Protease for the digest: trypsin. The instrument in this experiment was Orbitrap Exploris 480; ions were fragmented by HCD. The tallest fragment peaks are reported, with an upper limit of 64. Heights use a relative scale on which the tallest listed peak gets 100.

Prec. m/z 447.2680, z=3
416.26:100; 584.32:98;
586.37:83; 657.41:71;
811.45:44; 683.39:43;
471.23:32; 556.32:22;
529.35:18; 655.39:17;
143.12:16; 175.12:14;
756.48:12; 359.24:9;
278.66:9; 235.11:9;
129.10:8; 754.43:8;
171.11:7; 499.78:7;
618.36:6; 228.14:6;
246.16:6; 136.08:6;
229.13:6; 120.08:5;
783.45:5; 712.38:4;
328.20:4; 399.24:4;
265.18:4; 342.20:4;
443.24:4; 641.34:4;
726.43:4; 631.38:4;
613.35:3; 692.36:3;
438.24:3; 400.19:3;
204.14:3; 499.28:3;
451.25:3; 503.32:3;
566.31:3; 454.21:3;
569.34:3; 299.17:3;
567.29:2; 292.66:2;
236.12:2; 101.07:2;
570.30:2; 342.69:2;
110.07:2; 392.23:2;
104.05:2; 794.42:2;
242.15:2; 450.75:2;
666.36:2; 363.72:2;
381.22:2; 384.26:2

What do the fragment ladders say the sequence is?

In neutral form, the 3+ precursor at m/z 447.2680 has a mass of 1338.782 Da.

y ions in order from the C-terminus, measured from water plus a proton (19.018):
y1 175.12: +156.10 = R
y2 246.16: +71.04 = A
y3 359.24: +113.08 = L/I
y4 416.26: +57.02 = G
y5 529.35: +113.09 = L/I
y6 586.37: +57.02 = G
y7 657.41: +71.04 = A
y8 756.48: +99.07 = V
Last y ion to MH+: 583.31 = an unread stretch

Starting from a proton (1.007), the b series reads from the N-terminus:
b? 471.23: +470.22 = an unread stretch
b? 584.32: +113.09 = L/I
b? 683.39: +99.07 = V
b? 754.43: +71.04 = A
b? 811.45: +57.02 = G

These singly charged ions give only part of the sequence: <470.22>LVAGLGLAR. Leu and Ile weigh the same, so both are written L.

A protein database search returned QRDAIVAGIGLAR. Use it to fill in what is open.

470.22 Da is QRDA, whose residues add up to 470.224.
The peptide's calculated mass is 1338.773 Da.

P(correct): 99%
Fragment annotation: y4 at 416.26, b5 at 584.32, y6 at 586.37, y7 at 657.41, b8 at 811.45, b6 at 683.39, b4 at 471.23, a5 at 556.32, y5 at 529.35, a6 at 655.39, internal VA-CO at 143.12, y1 at 175.12, y8 at 756.48, y3 at 359.24, b7 at 754.43, internal VA at 171.11, internal VAG at 228.14, y2 at 246.16, y2-NH3 at 229.13, a8 at 783.45, y4-NH3 at 399.24, y5++ at 265.18, b6++ at 342.20, a4 at 443.24, a7 at 726.43, b5-H2O at 566.31, b4-NH3 at 454.21, y6-NH3 at 569.34, internal AGIG at 299.17, b5-NH3 at 567.29, b5++ at 292.66, b4++ at 236.12, a1 at 101.07, b8-NH3 at 794.42, internal AGI at 242.15, b6-NH3 at 666.36